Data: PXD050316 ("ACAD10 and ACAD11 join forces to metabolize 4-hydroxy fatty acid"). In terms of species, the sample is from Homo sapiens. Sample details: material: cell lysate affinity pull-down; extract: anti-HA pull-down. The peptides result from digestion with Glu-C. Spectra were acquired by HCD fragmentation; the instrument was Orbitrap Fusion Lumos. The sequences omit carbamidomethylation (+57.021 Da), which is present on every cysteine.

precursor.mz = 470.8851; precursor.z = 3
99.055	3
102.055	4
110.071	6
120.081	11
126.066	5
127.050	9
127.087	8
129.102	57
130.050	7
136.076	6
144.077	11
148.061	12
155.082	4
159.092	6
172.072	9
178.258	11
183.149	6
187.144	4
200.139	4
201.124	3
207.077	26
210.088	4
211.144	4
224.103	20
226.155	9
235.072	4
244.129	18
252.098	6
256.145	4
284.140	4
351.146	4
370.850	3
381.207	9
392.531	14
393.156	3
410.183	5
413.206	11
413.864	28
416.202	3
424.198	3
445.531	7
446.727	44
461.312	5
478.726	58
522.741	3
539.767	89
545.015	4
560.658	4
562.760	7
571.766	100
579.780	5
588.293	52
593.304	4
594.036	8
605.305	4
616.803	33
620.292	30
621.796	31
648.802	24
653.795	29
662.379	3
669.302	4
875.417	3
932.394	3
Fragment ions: immonium E at 102.055, immonium F at 120.081, y1-H2O at 130.050, a2 at 144.077, y1 at 148.061, immonium W at 159.092, b2 at 172.072, b3-NH3 at 252.098, y6-CH4SO^2+ at 381.207, y6^2+ at 413.206, y9^3+ at 413.864, y7-CH4SO^2+ at 446.727, y7^2+ at 478.726, y8-CH4SO^2+ at 539.767, y8-H2O^2+ at 562.760, y8^2+ at 571.766, y9-CH4SO^2+ at 588.293, y5-CH4SO at 605.305, y10-CH4SO^2+ at 616.803, y9^2+ at 620.292, y10^2+ at 648.802, y5 at 669.302
Peptide candidates:
- NGPWMRFM[+15.9949]RAE	0.98
Matched intensity: 61%; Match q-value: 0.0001; Protein: Acyl-CoA dehydrogenase family member 10 (ACAD10, Q6JQN1); Organism: Homo sapiens; Precursor neutral mass: 1409.633 Da; Order not fixed by the main ion series: F7-A10